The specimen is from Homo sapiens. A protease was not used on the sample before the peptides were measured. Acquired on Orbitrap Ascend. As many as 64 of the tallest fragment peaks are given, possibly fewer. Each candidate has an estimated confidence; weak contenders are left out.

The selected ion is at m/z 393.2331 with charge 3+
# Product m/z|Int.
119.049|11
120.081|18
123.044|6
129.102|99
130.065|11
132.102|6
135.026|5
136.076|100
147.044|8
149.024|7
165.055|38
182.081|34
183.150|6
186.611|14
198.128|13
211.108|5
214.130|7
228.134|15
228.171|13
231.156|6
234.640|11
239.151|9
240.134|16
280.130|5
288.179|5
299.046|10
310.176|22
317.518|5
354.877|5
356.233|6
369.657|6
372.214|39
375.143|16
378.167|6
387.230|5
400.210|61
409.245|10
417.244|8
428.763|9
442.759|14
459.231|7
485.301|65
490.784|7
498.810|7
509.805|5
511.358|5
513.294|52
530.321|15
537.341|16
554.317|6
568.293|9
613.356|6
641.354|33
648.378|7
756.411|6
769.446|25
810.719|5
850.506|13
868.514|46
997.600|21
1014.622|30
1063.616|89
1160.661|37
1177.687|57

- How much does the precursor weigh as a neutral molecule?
  Applying (m/z − 1.00728) × 3 yields 1176.677 Da.

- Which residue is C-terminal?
  That is tyrosine (Y).

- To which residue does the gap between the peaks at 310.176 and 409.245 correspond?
  The gap equals 99.069 and corresponds to valine (V), which has a residue mass of 99.068.

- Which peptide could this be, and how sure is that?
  {"RGWLQKVKY": "secure"}

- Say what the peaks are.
  imm Y (136.076), a(4) (485.301), b(3) (400.210), prec (1177.687), b(4) (513.294), b(7) (868.514), a(3) (372.214), y(1) (182.081), b(5) (641.354), b(6) (769.446), y(2) (310.176), y(4) (537.341), b(7)-H2O (850.506), y(3) (409.245), y(5)-NH3 (648.378), b(8)++ (498.810), b(2) (214.130), a(5) (613.356), prec-H2O+++ (387.230)

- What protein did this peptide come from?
  Unconventional myosin-Vb (MYO5B, Q9ULV0), residues 776 to 784.

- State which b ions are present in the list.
  b2, b3, b4, b5, b6, b7 and b8.

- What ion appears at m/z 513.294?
  The peak at m/z 513.294 is assigned to b(4), which represents the first 4 residues (RGWL), charge 1+.

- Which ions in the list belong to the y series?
  y1, y2, y3 and y4.